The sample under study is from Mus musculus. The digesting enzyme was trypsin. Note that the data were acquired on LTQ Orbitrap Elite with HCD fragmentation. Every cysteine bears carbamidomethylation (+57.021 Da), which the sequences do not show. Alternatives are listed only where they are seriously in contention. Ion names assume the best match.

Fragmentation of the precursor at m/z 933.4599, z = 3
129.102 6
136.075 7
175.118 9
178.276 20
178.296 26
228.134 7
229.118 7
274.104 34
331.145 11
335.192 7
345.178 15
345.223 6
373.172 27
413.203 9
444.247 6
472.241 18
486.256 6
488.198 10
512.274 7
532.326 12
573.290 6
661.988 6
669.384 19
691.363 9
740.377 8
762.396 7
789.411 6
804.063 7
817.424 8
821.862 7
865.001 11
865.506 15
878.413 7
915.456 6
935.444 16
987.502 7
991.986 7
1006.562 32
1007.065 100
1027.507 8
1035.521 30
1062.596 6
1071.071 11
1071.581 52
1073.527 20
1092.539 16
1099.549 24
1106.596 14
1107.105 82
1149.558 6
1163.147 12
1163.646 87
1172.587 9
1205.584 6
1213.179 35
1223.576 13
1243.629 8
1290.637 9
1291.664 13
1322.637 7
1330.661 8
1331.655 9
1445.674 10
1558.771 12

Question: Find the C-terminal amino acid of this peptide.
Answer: Residue: arginine (R).

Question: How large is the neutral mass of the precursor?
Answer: The expression (m/z − 1.00728) × 3 evaluates to 2797.358 Da.

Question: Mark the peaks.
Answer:
y1 175.118
b2 229.118
y5++ 335.192
b5 488.198
y4 532.326
y5 669.384
y7 915.456
y19++ 1035.521
y9 1073.527
y21++ 1099.549
y10 1172.587
y11 1243.629
y12 1330.661
y12 isotope 1331.655
y13 1445.674
y14 1558.771

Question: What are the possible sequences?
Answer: LDDSGIGAPSVEVLDSAVSAMDHPFLR
Probability correct: 99%
Likely also present: TGDVVLAEPADFESLLLSRPVLEGLR (3+, m/z 932.84): b3 274.104, y3 345.223, b4 373.172, b5 472.241